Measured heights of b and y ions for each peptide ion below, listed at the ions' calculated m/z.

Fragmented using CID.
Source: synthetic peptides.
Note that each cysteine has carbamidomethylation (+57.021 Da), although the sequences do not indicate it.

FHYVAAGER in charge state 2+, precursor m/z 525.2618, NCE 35
175.119(1) y1
285.135(67) b2
361.183(4) y3
432.220(7) y4
448.198(30) b3
451.728(29) y8^2
503.257(19) y5
547.266(7) b4
602.326(38) y6
618.303(5) b5
689.341(4) b6
765.389(100) y7
875.405(2) b8

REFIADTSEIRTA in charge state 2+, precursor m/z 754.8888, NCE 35
286.151(2) b2
347.204(1) y3
389.209(3) y7^2
433.219(2) b3
460.288(49) y4
525.249(2) b9^2
546.303(4) b4
589.330(2) y5
617.341(6) b5
659.841(33) b11^2
676.362(3) y6
710.365(11) b12^2
732.367(99) b6
777.410(100) y7
833.415(3) b7
892.437(5) y8
920.447(4) b8
963.474(5) y9
1049.490(57) b9
1076.558(3) y10
1162.574(6) b10
1223.627(8) y11
1352.669(5) y12

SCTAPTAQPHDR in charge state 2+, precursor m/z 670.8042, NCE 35
248.070(6) b2
290.146(3) y2
349.118(8) b3
420.155(6) b4
427.205(3) y3
461.230(11) y8^2
496.749(10) y9^2
524.258(47) y4
526.235(1) b10^2
547.273(6) y10^2
583.748(4) b11^2
618.255(7) b6
627.288(2) y11^2
652.316(38) y5
689.292(2) b7
723.353(8) y6
817.351(11) b8
824.401(3) y7
914.404(2) b9
921.454(100) y8
992.491(12) y9
1051.463(3) b10
1093.538(11) y10
1166.490(4) b11

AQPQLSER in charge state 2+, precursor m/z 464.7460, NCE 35
200.103(34) b2
365.198(66) y6^2
391.194(2) y3
504.278(1) y4
538.298(2) b5
729.389(100) y6

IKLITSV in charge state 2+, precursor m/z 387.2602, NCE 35
118.086(7) y1
205.118(27) y2
242.186(49) b2
285.205(1) b5^2
306.166(100) y3
328.721(10) b6^2
355.270(22) b3
419.250(6) y4
468.354(80) b4
532.334(78) y5
569.402(26) b5
656.434(35) b6
660.429(25) y6

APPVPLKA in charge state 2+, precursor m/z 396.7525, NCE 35
169.097(30) b2
266.150(1) b3
312.708(15) y6^2
352.229(4) b7^2
361.234(25) y7^2
365.218(9) b4
428.287(12) y4
527.355(2) y5
575.355(3) b6
624.408(100) y6
703.450(1) b7

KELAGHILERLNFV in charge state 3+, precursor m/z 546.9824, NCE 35
265.155(8) y2
318.677(23) b6^2
371.229(3) b3
375.219(20) b7^2
379.198(3) y3
389.216(2) y6^2
431.761(12) b8^2
442.266(4) b4
445.758(4) y7^2
492.282(7) y4
496.282(12) b9^2
499.287(12) b5
502.300(32) y8^2
570.830(2) y9^2
574.333(6) b10^2
599.341(3) y10^2
630.875(11) b11^2
634.859(6) y11^2
636.346(43) b6
648.383(9) y5
687.896(55) b12^2
691.401(23) y12^2
749.430(5) b7
755.922(100) y13^2
761.430(74) b13^2
777.425(28) y6
862.515(1) b8
890.509(59) y7
1003.594(10) y8

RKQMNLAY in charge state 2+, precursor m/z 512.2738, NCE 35
182.081(10) y1
253.118(8) y2
285.203(4) b2
329.676(2) b5^2
366.202(2) y3
386.218(11) b6^2
413.262(100) b3
421.737(81) b7^2
480.245(4) y4
544.302(7) b4
611.286(2) y5
658.345(8) b5
771.429(15) b6
842.466(10) b7

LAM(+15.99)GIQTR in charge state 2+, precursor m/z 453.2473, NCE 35
175.119(3) y1
185.128(11) b2
276.167(10) y2
332.164(7) b3
361.187(100) y6^2
389.185(7) b4
396.705(20) y7^2
404.225(30) y3
502.269(10) b5
517.309(9) y4
574.331(51) y5
630.328(4) b6
721.366(35) y6
731.376(1) b7
792.403(5) y7

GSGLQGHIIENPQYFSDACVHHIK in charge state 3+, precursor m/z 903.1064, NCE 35
260.197(2) y2
315.166(4) b4
375.698(3) b8^2
397.256(26) y3
432.729(11) y7^2
443.225(2) b5
490.243(7) y8^2
496.762(2) b10^2
500.246(2) b6
533.759(9) y9^2
534.315(32) y4
553.783(3) b11^2
602.309(13) b12^2
607.293(21) y10^2
633.383(19) y5
637.305(18) b7
666.339(23) b13^2
688.824(17) y11^2
747.870(59) b14^2
750.389(44) b8
752.854(10) y12^2
793.414(33) y6
801.380(83) y13^2
821.405(27) b15^2
858.402(45) y14^2
863.473(41) b9
864.451(66) y7
922.923(14) y15^2
957.953(11) b18^2
979.478(85) y8
992.516(47) b10
1036.007(53) y17^2
1037.968(8) b19^2
1066.510(77) y9
1087.502(14) b20^2
1104.536(34) y18^2
1106.559(100) b11
1133.047(64) y19^2
1156.032(43) b21^2
1197.076(13) y20^2
1203.612(6) b12
1213.578(80) y10
1224.561(49) b22^2
1253.618(3) y21^2
1281.103(8) b23^2
1282.129(42) y22^2
1325.645(3) y23^2
1331.670(25) b13
1376.642(41) y11
1494.734(11) b14
1504.700(3) y12
1601.753(4) y13
1641.802(4) b15
1843.861(5) b17
1844.839(3) y15